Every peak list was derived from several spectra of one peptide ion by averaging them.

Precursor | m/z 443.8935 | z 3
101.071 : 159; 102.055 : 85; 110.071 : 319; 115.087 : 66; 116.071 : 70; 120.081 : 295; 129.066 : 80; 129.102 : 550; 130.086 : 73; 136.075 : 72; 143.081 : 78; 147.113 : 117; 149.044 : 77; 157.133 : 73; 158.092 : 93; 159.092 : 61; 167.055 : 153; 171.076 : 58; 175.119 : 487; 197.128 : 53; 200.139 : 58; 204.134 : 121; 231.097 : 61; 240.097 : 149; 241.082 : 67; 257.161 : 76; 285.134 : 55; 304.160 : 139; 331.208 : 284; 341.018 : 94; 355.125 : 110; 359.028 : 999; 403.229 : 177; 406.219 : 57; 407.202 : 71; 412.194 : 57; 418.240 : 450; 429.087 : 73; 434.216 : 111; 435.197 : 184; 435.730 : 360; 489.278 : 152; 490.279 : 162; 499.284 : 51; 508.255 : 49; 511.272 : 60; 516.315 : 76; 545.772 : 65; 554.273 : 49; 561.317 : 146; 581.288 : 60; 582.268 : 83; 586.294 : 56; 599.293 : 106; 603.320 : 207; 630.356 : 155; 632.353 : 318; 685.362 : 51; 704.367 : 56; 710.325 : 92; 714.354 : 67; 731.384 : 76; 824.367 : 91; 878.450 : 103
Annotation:
| m/z | ion |
|---|---|
| 101.07 | a1+ |
| 110.07 | immonium H |
| 120.08 | immonium F |
| 158.09 | y1-NH3+ |
| 175.12 | y1+ |
| 257.16 | y2-NH3+ |
| 285.13 | internal-HF |
| 331.21 | y3+ |
| 412.19 | b7-H2O++ |
| 418.24 | y4+ |
| 434.22 | b4-H2O+ |
| 435.20 | b4-NH3+ |
| 489.28 | y5+ |
| 508.26 | y9++ |
| 581.29 | b5-H2O+ |
| 582.27 | b5-NH3+ |
| 586.29 | y6-NH3+ |
| 599.29 | b5+ |
| 603.32 | y6+ |
| 710.33 | b6-NH3+ |
| 714.35 | y7-NH3+ |
| 731.38 | y7+ |
| 824.37 | b7-NH3+ |
| 878.45 | y8+ |
Best candidate: QSVHFQNASGVR (confidence 99%)
Modified residues: none
Elemental formula: C56H88N20O18
Matched intensity: 41%
From protein: Cytochrome c-type protein TorC (torC, P33226)
Position in protein: 63-74

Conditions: The sample material stems from Escherichia coli. The method of fragmentation was HCD.